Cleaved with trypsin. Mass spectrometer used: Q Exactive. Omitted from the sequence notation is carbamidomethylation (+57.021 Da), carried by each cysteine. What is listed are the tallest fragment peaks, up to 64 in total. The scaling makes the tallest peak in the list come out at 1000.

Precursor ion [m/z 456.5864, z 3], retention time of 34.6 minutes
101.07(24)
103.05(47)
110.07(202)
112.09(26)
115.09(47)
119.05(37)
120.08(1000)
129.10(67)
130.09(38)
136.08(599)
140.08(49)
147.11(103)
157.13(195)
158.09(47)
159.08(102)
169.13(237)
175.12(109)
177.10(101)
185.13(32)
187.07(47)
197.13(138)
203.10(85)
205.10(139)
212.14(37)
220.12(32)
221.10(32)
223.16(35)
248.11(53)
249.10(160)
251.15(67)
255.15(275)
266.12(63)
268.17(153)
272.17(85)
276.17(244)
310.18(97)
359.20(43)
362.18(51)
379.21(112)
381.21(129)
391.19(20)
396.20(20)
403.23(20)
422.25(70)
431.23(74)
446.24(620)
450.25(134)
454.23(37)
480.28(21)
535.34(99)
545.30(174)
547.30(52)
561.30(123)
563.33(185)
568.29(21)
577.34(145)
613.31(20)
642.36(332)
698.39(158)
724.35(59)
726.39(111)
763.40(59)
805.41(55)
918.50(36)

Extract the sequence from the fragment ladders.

The precursor, m/z 456.5864 with charge state 3+, has neutral mass 1366.737 Da.

With water plus a proton (19.018) as the starting point, the y ladder from the C-terminus reads:
y1 175.12: +156.10 = R
y2 272.17: +97.05 = P
y3 359.20: +87.03 = S
y4 446.24: +87.04 = S
y5 545.30: +99.06 = V
y6 642.36: +97.06 = P
y7 805.41: +163.05 = Y
y8 918.50: +113.09 = L/I
Gap between the last y ion and the whole peptide (MH+): 449.24 = a stretch of undetermined residues

b series, read from the N-terminus, starting from a proton (1.007):
b2 185.13: +184.12 = a gap (could be A + L/I, in either order)
b4 450.25: +265.12 = a gap (could be H + Q, in either order)
b5 563.33: +113.08 = L/I
b6 726.39: +163.06 = Y

Partial sequence: <gap 184.12><gap 265.12>LYPVSSPR. L = Leu or Ile.

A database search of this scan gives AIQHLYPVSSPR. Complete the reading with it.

184.12 = AI (calculated 184.121)
265.12 = QH (calculated 265.117)
Whole peptide: calculated 1366.736 Da, measured 1366.737.

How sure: firm, 99%
Peak annotations: 446.24: y4; 136.08: Imm-Y; 642.36: y6; 255.15: y2-17; 169.13: int. PV-28; 110.07: Imm-H; 157.13: a2; 563.33: b5; 545.30: y5; 197.13: int. PV; 450.25: b4; 379.21: int. IQH; 726.39: b6; 175.12: y1; 535.34: a5; 272.17: y2; 422.25: a4; 251.15: int. HL; 266.12: int. QH; 805.41: y7; 158.09: y1-17; 359.20: y3; 918.50: y8; 223.16: int. HL-28; 185.13: b2; 112.09: Imm-R-17; 101.07: Imm-Q
Likely interfering peptide: FGEPVAYK, 2+, precursor 455.74. Ions: 147.11: y1; 205.10: b2; 310.18: y2; 381.21: y3; 480.28: y4; 577.34: y5; 763.40: y7